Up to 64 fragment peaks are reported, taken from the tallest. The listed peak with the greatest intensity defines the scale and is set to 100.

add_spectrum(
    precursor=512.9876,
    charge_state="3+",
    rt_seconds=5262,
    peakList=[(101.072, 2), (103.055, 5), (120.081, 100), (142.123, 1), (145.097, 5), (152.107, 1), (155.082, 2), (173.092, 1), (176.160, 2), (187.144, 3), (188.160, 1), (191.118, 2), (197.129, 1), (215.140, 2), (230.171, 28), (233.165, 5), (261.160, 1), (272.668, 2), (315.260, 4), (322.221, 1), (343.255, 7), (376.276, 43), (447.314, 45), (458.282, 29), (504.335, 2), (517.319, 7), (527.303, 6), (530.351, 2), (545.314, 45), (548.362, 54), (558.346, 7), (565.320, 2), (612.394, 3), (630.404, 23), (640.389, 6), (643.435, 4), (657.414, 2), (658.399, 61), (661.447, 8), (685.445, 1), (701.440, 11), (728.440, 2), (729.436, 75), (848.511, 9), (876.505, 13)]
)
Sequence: [TMT6plex]-LDSLAFLTAK[TMT6plex]
Reliability: 99%
Alternative assignments: nothing close
Elemental formula: C66[13C]8H123N13[15N]2O19
Calculated monoisotopic mass: 1535.9329 Da
Error: +5.3 ppm
Explained intensity: 94%
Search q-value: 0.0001
Protein: Nebulin-related-anchoring protein (Nrap, Q80XB4)
Taxon: Mus musculus
Stretches of unproven order: none
Marked peaks: 376.276: y1; 447.314: y2; 548.362: y3; 661.447: y4; 343.255: b1; 458.282: b2; 545.314: b3; 658.399: b4; 729.436: b5; 876.505: b6; 530.351: y3-H2O; 643.435: y4-H2O; 322.221: y4-H2O++; 527.303: b3-H2O; 640.389: b4-H2O; 315.260: a1; 517.319: a3; 630.404: a4; 701.440: a5; 848.511: a6; 145.097: int(TA-CO); 155.082: int(TA-H2O); 173.092: int(TA); 187.144: int(LT-CO); 197.129: int(LT-H2O); 215.140: int(LT); 233.165: int(FL-CO); 261.160: int(FL); 120.081: immonium F; 230.171: whole tag

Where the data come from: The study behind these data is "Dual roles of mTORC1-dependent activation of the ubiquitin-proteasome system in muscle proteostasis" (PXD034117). Material from Mus musculus was analysed. Recorded for this sample: material: skeletal muscle. Cleaved with trypsin. Tandem mass spectra were obtained on Q Exactive HF.